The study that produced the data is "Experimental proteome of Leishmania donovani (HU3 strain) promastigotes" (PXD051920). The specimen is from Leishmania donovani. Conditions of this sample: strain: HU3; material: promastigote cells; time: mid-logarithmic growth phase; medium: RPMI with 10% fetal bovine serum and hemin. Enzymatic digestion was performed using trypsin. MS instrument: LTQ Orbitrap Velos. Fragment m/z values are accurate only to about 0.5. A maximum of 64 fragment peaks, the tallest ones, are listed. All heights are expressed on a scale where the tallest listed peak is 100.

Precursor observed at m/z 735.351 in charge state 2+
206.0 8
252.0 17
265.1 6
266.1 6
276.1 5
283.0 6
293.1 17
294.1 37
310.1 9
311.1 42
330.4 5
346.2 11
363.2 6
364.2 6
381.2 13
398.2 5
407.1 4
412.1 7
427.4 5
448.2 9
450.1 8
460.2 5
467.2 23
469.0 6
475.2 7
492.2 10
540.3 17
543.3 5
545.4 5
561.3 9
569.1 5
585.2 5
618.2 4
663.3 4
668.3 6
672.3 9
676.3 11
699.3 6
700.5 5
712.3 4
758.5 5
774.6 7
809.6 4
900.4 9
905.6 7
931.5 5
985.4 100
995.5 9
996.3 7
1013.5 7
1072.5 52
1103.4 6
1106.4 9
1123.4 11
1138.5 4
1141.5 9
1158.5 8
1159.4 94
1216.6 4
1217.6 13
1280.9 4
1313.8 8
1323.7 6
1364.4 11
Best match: NPVSSPYGQTYEK
Probability: 99%
Molecular formula: C65H96N16O23
Share of listed intensity explained: 56%
Precursor neutral mass: 1468.687 Da
Order taken from the database: N1-V3, P6-Y7, T10-Y11
Explained peaks: 985.4 -> y8, 1159.4 -> y10, 1072.5 -> y9, 311.1 -> b3, 294.1 -> b3-NH3, 467.2 -> b5-H2O, 293.1 -> b3-H2O, 540.3 -> y4, 381.2 -> b4-NH3, 1141.5 -> y10-H2O, 1013.5 -> b10-H2O, 363.2 -> y6 2+, 668.3 -> y5, 1323.7 -> b12, 276.1 -> y2, 398.2 -> b4